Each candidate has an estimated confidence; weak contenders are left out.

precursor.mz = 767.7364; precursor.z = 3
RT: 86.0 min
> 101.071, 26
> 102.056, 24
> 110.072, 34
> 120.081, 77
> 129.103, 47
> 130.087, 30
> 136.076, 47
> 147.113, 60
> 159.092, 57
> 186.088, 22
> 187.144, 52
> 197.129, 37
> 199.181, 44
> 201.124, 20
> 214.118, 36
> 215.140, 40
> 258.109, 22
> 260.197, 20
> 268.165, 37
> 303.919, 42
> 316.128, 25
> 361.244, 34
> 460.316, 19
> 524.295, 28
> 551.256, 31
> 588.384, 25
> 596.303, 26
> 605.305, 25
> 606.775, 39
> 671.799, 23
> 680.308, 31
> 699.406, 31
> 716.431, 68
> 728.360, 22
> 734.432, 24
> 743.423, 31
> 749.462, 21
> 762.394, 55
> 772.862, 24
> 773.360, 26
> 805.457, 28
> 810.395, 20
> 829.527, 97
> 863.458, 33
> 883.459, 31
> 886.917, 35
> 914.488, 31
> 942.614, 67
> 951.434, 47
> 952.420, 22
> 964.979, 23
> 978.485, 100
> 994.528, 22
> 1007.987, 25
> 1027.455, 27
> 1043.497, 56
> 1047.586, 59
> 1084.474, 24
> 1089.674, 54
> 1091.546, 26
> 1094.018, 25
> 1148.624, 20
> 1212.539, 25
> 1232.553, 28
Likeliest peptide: WEERGPSGQGQFLIQQVTLK
Conf.: 99%
Modified residues: none
Theoretical neutral mass: 2300.1913 Da
Mass error: -1.7 ppm
Explained intensity: 39%
Bond coverage: 11 of 19
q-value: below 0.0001
Protein's organism: Mus musculus
Observed mass: 2300.187 Da
Order taken from the database: W1-E2, E3-Q9
Fragment ions: y7 at 829.527; imm F at 120.081; y6 at 716.431; y8 at 942.614; y1 at 147.113; imm W at 159.092; y9 at 1089.674; y1-H2O at 129.103; b11 2+ at 606.775; y3 at 361.244; y6-NH3 at 699.406; b12 2+ at 680.308; y1-NH3 at 130.087; b9 at 1027.455; imm Q at 101.071; b2 at 316.128; b11 at 1212.539; imm E at 102.056; b10 at 1084.474; b12-NH3 2+ at 671.799; y2 at 260.197; y4 at 460.316

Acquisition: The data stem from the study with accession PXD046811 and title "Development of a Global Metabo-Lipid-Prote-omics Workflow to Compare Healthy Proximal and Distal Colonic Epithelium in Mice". The analysed material came from Mus musculus. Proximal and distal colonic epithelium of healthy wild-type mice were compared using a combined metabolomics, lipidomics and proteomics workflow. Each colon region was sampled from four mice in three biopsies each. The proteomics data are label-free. Experimental condition: genotype: wild type; health: healthy. Enzymatic digestion was performed using trypsin. Measured on Q Exactive HF-X (HCD).